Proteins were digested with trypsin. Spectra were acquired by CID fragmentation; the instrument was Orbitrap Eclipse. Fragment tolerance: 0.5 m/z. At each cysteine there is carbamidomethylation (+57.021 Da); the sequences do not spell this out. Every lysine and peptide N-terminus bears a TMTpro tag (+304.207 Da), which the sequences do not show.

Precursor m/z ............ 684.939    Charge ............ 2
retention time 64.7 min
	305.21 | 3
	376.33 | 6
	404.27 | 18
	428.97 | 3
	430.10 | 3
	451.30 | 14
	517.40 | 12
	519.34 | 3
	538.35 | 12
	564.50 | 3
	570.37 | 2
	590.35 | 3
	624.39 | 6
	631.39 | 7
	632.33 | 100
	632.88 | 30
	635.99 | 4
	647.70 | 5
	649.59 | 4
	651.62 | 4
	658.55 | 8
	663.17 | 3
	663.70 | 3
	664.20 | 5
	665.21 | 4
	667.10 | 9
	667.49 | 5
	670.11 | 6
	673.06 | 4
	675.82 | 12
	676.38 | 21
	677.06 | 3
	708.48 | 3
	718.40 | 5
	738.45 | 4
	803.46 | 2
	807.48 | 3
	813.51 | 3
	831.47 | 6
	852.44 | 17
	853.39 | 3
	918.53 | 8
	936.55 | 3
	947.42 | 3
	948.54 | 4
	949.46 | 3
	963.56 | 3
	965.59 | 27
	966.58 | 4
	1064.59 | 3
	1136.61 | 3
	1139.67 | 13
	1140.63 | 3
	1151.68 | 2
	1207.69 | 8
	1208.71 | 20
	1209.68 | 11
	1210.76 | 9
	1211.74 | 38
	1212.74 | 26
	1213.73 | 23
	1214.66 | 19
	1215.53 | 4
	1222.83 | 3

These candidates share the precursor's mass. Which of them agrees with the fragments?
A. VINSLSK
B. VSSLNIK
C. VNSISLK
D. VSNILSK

Option A: VINSLSK.

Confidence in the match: 99%
Annotated peaks: 965.59 y6, 404.27 b1, 852.44 y5, 451.30 y1, 675.82 precursor-H2O++, 538.35 y2, 517.40 b2, 918.53 b6, 631.39 b3, 831.47 b5, 376.33 a1, 718.40 b4, 738.45 y4, 966.58 y6 iso1, 948.54 y6-NH3, 813.51 b5-H2O, 949.46 y6-NH3 iso1, 853.39 y5 iso1